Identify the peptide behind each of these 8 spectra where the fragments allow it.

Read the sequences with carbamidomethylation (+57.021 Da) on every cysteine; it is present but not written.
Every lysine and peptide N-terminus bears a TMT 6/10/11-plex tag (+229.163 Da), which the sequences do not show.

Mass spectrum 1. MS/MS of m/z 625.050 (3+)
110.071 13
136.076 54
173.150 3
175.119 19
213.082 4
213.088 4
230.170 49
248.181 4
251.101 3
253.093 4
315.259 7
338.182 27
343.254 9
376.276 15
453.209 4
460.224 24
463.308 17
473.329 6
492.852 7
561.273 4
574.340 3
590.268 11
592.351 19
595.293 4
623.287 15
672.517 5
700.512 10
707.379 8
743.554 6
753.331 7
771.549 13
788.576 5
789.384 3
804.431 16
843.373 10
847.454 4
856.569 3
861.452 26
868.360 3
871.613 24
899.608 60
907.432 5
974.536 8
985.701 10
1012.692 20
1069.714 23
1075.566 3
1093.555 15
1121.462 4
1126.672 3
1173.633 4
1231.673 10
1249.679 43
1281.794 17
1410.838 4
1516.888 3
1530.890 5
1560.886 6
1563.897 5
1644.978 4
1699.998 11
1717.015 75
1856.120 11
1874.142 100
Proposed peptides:
- LKAQLGPDESK, probability 99%
Calculated monoisotopic mass: 1872.1289 Da
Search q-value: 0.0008
From protein: Histidine--tRNA ligase, cytoplasmic (HARS1, P12081)
Location: 41-51
Fragment annotation: y1 = 376.28; y2 = 463.31; y3 = 592.35; y4 = 707.38; y5 = 804.43; y6 = 861.45; y7 = 974.54; y9 = 1173.63; y10 = 1530.89; b1 = 343.25; b2 = 700.51; b3 = 771.55; b4 = 899.61; b5 = 1012.69; b6 = 1069.71; b8 = 1281.79; b9 = 1410.84; y3-H2O = 574.34; a1 = 315.26; a2 = 672.52; a3 = 743.55; a4 = 871.61; cleaved tag = 230.17

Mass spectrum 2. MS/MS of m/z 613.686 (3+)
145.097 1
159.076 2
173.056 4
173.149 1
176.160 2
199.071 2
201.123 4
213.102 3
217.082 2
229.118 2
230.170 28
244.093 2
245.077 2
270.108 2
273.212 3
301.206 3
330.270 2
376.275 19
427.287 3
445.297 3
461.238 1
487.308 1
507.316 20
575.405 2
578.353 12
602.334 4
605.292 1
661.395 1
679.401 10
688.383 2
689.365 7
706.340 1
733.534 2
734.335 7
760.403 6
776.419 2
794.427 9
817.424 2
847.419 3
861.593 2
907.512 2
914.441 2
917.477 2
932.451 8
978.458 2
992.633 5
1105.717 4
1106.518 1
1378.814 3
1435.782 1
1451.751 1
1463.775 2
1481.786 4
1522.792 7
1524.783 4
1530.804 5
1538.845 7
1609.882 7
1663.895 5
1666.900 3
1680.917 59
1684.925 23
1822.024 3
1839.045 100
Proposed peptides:
- ACGSEIMQKK, probability 99%
Calculated monoisotopic mass: 1838.0363 Da
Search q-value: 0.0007
From protein: Desmoplakin (DSP, P15924)
Location: 1279-1288
Fragment annotation: y1 = 376.28; y2 = 733.53; y3 = 861.59; y4 = 992.63; y5 = 1105.72; y7++ = 661.40; y8 = 1378.81; y9 = 1538.85; b1 = 301.21; b2 = 461.24; b4 = 605.29; b5 = 734.34; b6 = 847.42; b7 = 978.46; b8 = 1106.52; b9 = 1463.78; a1 = 273.21; a5 = 706.34; a9 = 1435.78; prec = 1839.05; cleaved tag = 230.17

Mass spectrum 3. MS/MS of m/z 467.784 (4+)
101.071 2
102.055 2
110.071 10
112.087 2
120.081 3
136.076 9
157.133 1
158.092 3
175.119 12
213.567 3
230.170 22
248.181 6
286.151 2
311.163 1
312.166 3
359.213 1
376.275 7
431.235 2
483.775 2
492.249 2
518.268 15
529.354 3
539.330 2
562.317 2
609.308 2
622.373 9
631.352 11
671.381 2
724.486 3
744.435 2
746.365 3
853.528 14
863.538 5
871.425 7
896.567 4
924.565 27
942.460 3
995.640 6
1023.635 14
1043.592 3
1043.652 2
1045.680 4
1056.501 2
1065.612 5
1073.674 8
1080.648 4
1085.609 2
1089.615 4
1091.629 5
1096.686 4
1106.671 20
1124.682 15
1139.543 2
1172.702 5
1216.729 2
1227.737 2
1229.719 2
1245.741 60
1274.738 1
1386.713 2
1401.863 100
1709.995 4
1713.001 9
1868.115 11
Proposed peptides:
- HKEAVTILSQQR, probability 99%
Calculated monoisotopic mass: 1867.1045 Da
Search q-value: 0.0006
From protein: Golgi-associated PDZ and coiled-coil motif-containing protein (GOPC, Q9HD26)
Location: 349-360
Fragment annotation: y1 = 175.12; y3 = 431.24; y4 = 518.27; y5 = 631.35; y6 = 744.44; b2 = 724.49; b3 = 853.53; b4 = 924.57; b5 = 1023.64; b6 = 1124.68; y1-NH3 = 158.09; y2-NH3 = 286.15; b6-H2O = 1106.67; a4 = 896.57; a5 = 995.64; a6 = 1096.69; prec = 1868.12; Imm-Q = 101.07; Imm-E = 102.06; Imm-H = 110.07; Imm-R-NH3 = 112.09; cleaved tag = 230.17

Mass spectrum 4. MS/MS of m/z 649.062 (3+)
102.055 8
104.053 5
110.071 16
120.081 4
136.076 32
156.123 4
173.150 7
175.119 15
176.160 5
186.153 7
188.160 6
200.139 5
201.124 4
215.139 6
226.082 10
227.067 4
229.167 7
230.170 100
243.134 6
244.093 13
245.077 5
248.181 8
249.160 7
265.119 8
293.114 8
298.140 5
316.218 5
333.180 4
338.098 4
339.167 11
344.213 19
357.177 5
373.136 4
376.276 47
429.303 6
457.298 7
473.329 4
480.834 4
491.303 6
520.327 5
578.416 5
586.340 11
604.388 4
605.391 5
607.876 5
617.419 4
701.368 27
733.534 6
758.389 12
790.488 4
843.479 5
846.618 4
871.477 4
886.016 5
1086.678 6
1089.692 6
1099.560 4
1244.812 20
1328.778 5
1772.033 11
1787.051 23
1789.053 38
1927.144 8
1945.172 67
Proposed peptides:
- NLEDGINNLKK, probability 99%
Calculated monoisotopic mass: 1944.1613 Da
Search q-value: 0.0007
From protein: Nesprin-2 (SYNE2, Q8WXH0)
Location: 2701-2711
Fragment annotation: y1 = 376.28; y2 = 733.53; y3 = 846.62; y4++ = 480.83; y7 = 1244.81; b1 = 344.21; b2 = 457.30; b3 = 586.34; b4 = 701.37; b5 = 758.39; b6 = 871.48; b8 = 1099.56; a1 = 316.22; a2 = 429.30; a6 = 843.48; prec = 1945.17; Imm-E = 102.06; cleaved tag = 230.17

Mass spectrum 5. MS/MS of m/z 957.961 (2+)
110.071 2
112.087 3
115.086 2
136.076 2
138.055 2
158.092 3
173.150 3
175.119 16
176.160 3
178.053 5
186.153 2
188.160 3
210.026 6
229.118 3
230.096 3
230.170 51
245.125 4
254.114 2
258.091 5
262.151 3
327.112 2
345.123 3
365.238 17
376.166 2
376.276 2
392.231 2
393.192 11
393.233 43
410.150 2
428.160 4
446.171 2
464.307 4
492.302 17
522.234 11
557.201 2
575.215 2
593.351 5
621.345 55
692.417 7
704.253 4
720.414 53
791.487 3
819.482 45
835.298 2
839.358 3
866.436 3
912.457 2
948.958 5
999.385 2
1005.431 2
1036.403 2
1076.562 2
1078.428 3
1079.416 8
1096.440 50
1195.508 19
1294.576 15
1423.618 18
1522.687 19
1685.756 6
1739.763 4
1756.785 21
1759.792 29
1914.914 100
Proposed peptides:
- YVEVVPCSTEEMSR, probability 99%
Calculated monoisotopic mass: 1913.9066 Da
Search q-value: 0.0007
From protein: Epithelial splicing regulatory protein 2 (ESRP2, Q9H6T0)
Location: 547-560
Fragment annotation: y1 = 175.12; y2 = 262.15; y3 = 393.19; y4 = 522.23; y7 = 839.36; y8 = 999.39; y9 = 1096.44; y10 = 1195.51; y11 = 1294.58; y12 = 1423.62; y13 = 1522.69; b1 = 393.23; b2 = 492.30; b3 = 621.35; b4 = 720.41; b5 = 819.48; b7 = 1076.56; y1-NH3 = 158.09; y2-NH3 = 245.13; y3-NH3 = 376.17; y9-H2O = 1078.43; y9-NH3 = 1079.42; a1 = 365.24; a2 = 464.31; a3 = 593.35; a4 = 692.42; a5 = 791.49; prec-H2O++ = 948.96; prec = 1914.91; VE internal = 229.12; PC-CO internal = 230.10; PC internal = 258.09; PCS-H2O internal = 327.11; PCS internal = 345.12; PCST internal = 446.17; PCSTE internal = 575.22; PCSTEE internal = 704.25; Imm-R-NH3 = 112.09; Imm-Y = 136.08; cleaved tag = 230.17

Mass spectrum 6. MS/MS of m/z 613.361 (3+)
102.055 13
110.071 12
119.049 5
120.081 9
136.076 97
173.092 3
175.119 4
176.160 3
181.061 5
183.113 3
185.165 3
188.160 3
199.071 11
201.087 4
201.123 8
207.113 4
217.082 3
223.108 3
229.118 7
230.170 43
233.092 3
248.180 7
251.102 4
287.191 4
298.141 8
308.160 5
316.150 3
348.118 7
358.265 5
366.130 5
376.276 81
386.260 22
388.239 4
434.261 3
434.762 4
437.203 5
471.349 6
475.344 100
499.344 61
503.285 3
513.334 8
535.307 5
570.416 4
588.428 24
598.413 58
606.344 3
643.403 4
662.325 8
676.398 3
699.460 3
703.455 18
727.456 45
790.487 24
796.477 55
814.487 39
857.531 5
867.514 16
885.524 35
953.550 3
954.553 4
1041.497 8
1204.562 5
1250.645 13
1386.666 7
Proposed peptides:
- GVIVESAYSDIVK, probability 99%
Calculated monoisotopic mass: 1837.0603 Da
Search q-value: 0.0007
From protein: Serine/threonine-protein phosphatase 2A 56 kDa regulatory subunit alpha isoform (PPP2R5A, Q15172)
Location: 113-125
Fragment annotation: y1 = 376.28; y2 = 475.34; y3 = 588.43; y4 = 703.46; y5 = 790.49; y6 = 953.55; b1 = 287.19; b2 = 386.26; b3 = 499.34; b4 = 598.41; b5 = 727.46; b6 = 814.49; b7 = 885.52; b10 = 1250.65; y3-H2O = 570.42; b6-H2O = 796.48; b7-H2O = 867.51; a2 = 358.27; a3 = 471.35; a5 = 699.46; a7 = 857.53; ES-H2O internal = 199.07; VE-CO internal = 201.12; ES internal = 217.08; YS-CO internal = 223.11; VE internal = 229.12; YS-H2O internal = 233.09; YS internal = 251.10; VES-H2O internal = 298.14; VES internal = 316.15; YSD-H2O internal = 348.12; YSD internal = 366.13; Imm-E = 102.06; Imm-Y = 136.08; cleaved tag = 230.17

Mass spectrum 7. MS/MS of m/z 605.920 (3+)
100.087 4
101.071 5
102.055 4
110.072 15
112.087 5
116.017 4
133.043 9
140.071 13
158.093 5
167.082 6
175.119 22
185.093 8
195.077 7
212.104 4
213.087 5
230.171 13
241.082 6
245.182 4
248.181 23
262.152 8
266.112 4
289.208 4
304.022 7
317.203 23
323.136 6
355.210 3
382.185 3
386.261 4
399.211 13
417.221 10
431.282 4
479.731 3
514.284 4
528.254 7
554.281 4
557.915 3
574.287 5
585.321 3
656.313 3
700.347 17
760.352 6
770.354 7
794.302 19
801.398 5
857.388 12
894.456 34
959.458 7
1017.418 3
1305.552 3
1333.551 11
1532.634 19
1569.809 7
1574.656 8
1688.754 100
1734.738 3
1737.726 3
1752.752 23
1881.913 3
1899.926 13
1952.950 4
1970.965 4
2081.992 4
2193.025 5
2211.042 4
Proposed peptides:
- CCEDGM[Oxidation]RENPM[Oxidation]R, probability 60%
- something else, probability 40%
Fragment annotation: y1 = 175.12; b4 = 794.30; y1-NH3 = 158.09; y3-CH4SO = 355.21; y5-NH3++ = 323.14; b9-CH4SO = 1333.55; Imm-E = 102.06; Imm-R-NH3 = 112.09; Imm-C(cam) = 133.04; cleaved tag = 230.17

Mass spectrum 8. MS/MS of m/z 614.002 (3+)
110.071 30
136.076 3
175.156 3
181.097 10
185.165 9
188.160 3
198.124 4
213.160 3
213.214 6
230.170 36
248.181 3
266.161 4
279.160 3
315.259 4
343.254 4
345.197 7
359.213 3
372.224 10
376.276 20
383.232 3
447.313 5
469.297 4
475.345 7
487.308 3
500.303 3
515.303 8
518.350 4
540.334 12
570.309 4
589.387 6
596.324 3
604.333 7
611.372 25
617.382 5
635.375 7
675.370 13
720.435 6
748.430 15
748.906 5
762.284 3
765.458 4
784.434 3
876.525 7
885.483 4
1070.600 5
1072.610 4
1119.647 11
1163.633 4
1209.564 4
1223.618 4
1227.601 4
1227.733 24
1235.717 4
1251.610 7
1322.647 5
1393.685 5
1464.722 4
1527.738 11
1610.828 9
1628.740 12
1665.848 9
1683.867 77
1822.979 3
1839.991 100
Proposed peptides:
- DMEKCEAAAK, probability 90%
Calculated monoisotopic mass: 1838.9839 Da
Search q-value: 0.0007
From protein: Retinol dehydrogenase 13 (RDH13, Q8NBN7)
Location: 71-80
Fragment annotation: y1 = 376.28; y2 = 447.31; y3 = 518.35; y4 = 589.39; y7 = 1235.72; b1 = 345.20; b6 = 1251.61; b7 = 1322.65; b8 = 1393.69; b9 = 1464.72; a6 = 1223.62; prec = 1839.99; cleaved tag = 230.17

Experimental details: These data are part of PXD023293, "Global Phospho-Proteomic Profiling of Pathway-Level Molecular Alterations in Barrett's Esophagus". Derived from Homo sapiens. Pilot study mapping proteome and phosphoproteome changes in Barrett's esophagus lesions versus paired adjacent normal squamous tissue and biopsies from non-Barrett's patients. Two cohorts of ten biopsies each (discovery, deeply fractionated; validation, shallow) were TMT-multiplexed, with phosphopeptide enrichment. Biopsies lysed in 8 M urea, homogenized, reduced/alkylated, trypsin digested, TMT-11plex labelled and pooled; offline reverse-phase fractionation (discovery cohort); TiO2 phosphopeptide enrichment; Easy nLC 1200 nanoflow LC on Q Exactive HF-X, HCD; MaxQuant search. Protease used: trypsin. The instrument in this experiment was Q Exactive HF-X. Charge deconvolution was applied to those fragments whose charge was readable.